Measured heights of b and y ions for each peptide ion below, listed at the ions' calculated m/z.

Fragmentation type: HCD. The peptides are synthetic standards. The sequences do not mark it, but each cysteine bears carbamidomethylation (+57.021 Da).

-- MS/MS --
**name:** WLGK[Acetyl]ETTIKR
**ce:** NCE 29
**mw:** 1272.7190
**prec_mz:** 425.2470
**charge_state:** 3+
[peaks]
487.785=100.0 (y8(2+)), 544.327=70.0 (y9(2+))
747.436=65.0 (y6), 618.393=45.0 (y5)
459.274=30.0 (y7(2+)), 175.119=20.0 (y1)
517.346=20.0 (y4), 303.214=15.0 (y2)
416.298=14.0 (y3), 974.563=11.0 (y8)
309.700=7.0 (y5(2+)), 300.171=4.0 (b2)
917.541=4.0 (y7), 259.176=3.0 (y4(2+))
374.222=3.0 (y6(2+)), 527.298=2.0 (b4)

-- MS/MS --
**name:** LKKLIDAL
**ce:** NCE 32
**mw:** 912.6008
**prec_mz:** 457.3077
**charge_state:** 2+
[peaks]
132.102=100.0 (y1), 672.429=63.0 (y6)
800.524=43.0 (y7), 203.139=41.0 (y2)
782.513=33.0 (b7), 483.365=31.0 (b4)
242.186=25.0 (b2), 596.449=20.0 (b5)
711.476=16.0 (b6), 370.281=13.0 (b3)
318.166=12.0 (y3), 356.242=10.0 (b6(2+))
431.250=10.0 (y4), 391.760=7.0 (b7(2+))
544.334=7.0 (y5)

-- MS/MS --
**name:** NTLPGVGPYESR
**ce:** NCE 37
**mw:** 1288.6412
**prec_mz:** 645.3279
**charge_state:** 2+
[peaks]
961.474=100.0 (y9), 708.331=27.0 (y6)
216.098=23.0 (b2), 864.421=20.0 (y8)
262.151=13.0 (y2), 651.310=8.0 (y5)
481.241=7.0 (y9(2+)), 807.400=6.0 (y7)
329.182=5.0 (b3), 175.119=4.0 (y1)
1074.558=4.0 (y10), 391.194=1.0 (y3)

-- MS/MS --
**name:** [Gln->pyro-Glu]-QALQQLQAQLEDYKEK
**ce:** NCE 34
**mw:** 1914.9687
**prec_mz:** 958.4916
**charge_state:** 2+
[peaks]
424.219=100.0 (b4), 552.278=100.0 (b5)
296.160=68.0 (b3), 1123.563=62.0 (y9)
567.314=55.0 (y4), 665.362=48.0 (b6)
1364.706=42.0 (y11), 924.467=39.0 (y7)
682.341=37.0 (y5), 404.250=36.0 (y3)
1251.622=34.0 (y10), 811.383=33.0 (y6)
1052.526=21.0 (y8), 276.155=19.0 (y2)
147.113=12.0 (y1), 1492.764=12.0 (y12)
864.457=10.0 (b8), 183.076=3.0 (b2)